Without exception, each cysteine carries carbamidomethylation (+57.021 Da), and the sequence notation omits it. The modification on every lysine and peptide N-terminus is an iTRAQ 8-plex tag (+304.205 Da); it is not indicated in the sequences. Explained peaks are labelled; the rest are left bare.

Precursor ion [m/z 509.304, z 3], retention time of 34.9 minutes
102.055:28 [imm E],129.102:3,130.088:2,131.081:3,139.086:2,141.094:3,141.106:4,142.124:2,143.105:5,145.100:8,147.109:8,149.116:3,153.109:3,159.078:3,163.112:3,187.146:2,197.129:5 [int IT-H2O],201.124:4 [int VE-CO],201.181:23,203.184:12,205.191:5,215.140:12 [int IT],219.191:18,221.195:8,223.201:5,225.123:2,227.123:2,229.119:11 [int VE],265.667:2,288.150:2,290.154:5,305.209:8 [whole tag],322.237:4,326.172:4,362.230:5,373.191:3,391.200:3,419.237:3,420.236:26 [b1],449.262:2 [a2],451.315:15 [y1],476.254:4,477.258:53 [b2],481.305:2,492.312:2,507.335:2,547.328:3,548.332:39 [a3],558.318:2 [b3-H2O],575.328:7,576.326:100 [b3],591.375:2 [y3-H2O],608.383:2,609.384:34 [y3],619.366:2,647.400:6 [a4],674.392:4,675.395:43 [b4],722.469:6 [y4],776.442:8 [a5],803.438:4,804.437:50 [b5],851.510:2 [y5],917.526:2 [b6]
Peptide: DGVVEITGK [99%]
Modifications: only the fixed ones
Elemental formula: C53[13C]14H116N16[15N]2O21
Calculated monoisotopic mass: 1524.8973 Da
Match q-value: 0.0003
Neutral mass: 1524.890 Da

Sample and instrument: Taxon: Capra hircus. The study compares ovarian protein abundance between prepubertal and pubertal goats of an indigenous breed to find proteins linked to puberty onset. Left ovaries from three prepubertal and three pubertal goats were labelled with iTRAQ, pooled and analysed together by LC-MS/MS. Sample conditions: strain: Anhui white goat; material: ovary; itraq mix: prepubertal and pubertal ovaries. The protease used was trypsin. Note that the instrument was Q Exactive HF.